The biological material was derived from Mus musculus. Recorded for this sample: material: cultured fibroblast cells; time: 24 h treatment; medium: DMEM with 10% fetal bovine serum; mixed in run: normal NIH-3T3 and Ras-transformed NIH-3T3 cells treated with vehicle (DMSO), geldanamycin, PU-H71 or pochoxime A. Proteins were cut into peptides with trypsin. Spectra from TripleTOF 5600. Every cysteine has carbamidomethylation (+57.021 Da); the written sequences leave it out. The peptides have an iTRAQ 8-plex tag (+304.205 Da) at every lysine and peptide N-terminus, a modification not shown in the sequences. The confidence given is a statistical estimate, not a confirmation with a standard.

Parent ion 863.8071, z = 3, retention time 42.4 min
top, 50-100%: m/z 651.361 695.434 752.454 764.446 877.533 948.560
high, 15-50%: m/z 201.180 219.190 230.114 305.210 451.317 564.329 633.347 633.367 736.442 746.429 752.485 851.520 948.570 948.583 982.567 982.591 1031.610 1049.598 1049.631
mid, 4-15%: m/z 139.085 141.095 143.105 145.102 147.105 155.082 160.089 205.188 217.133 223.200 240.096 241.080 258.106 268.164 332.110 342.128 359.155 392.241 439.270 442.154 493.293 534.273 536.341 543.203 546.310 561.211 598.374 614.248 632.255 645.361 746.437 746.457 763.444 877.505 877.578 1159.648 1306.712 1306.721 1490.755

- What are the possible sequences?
  #1 STASLLATQESDVMVGPFK | 99%

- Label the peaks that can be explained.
  GP internal 155.08
TQ internal 230.11
QE-H2O internal 240.10
QE internal 258.11
whole tag 305.21
ESD internal 332.11
TQE internal 359.16
b1 392.24
y1 451.32
b2 493.29
a3 536.34
b3-H2O 546.31
b3 564.33
b4-H2O 633.35
b4 651.36
y3 695.43
b5-H2O 746.44
y4 752.45
b5 764.45
y5 851.52
b6 877.53
b7 948.57
y6 982.57
b8-H2O 1031.61
b8 1049.60
b9-H2O 1159.65
b10 1306.71
b12-H2O 1490.76

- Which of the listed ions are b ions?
  b1, b2, b3, b4, b5, b6, b7, b8 and b10.